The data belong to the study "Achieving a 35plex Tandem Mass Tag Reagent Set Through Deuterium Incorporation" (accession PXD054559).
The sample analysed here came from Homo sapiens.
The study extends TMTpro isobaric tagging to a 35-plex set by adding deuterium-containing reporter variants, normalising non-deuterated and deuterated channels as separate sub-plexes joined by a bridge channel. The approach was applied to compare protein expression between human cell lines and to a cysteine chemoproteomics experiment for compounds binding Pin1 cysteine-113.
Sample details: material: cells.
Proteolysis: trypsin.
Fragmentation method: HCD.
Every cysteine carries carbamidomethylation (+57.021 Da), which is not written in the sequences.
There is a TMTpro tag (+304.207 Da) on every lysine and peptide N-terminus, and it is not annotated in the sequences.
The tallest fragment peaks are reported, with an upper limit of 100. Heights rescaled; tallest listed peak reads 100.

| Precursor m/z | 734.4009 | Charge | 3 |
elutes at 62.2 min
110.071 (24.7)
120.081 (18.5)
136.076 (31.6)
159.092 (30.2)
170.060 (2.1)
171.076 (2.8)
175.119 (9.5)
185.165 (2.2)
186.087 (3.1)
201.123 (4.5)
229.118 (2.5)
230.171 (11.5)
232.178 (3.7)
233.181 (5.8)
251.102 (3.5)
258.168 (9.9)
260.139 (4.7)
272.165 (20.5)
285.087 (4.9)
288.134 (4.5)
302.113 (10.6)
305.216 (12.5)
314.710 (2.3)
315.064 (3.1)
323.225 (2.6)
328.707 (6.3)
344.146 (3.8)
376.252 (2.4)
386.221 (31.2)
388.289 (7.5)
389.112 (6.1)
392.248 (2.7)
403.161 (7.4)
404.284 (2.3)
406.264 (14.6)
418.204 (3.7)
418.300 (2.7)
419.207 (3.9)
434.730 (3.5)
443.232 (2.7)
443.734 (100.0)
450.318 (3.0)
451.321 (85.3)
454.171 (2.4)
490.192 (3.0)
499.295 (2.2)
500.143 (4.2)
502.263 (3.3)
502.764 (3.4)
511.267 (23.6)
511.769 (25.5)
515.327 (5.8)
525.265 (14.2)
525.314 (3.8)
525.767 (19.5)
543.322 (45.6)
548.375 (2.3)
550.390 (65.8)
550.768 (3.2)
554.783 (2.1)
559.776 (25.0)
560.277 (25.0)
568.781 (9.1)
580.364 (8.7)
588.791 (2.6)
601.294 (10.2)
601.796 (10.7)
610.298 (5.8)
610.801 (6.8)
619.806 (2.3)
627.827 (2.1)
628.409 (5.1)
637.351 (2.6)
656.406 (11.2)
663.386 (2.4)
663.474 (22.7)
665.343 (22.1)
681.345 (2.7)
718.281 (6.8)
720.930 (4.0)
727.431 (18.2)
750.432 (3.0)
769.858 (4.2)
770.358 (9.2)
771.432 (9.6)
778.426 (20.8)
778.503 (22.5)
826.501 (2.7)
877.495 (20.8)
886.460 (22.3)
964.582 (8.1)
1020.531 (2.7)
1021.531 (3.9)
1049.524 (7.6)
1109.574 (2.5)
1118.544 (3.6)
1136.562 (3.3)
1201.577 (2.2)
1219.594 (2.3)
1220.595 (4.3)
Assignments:
451.32 → y1 +K
550.39 → y2 +V
663.47 → y3 +I
778.50 → y4 +D
964.58 → y5 +W
406.26 → b1 +T
543.32 → b2 +H
272.17 → b2++
656.41 → b3 +I
328.71 → b3++
771.43 → b4 +D
386.22 → b4++
886.46 → b5 +D
443.73 → b5++
1049.52 → b6 +Y
525.27 → b6++
1136.56 → b7 +S
568.78 → b7++
769.86 → b10++ +TWD
525.31 → b2-H2O
434.73 → b5-H2O++
1118.54 → b7-H2O
559.78 → b7-H2O++
1219.59 → b8-H2O
610.30 → b8-H2O++
515.33 → a2
628.41 → a3
1021.53 → a6
201.12 → internal ID-CO
229.12 → internal ID
251.10 → internal YS
260.14 → internal TW-CO
288.13 → internal TW
302.11 → internal WD
344.15 → internal IDD
403.16 → internal TWD
490.19 → internal STWD
110.07 → imm(H)
136.08 → imm(Y)
159.09 → imm(W)
305.22 → cleaved tag
560.28 → b7-H2O++ 13C
610.80 → b8-H2O++ 13C
Shortlist: {"THIDDYSTWDIVK": "99%"}
Elemental formula: C88[13C]14H155N19[15N]4O30; Explained intensity: 66%; Bond coverage: 12 of 12; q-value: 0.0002; Protein match: Palmitoyltransferase ZDHHC17 (ZDHHC17, Q8IUH5); Location: 51-63; Species: Homo sapiens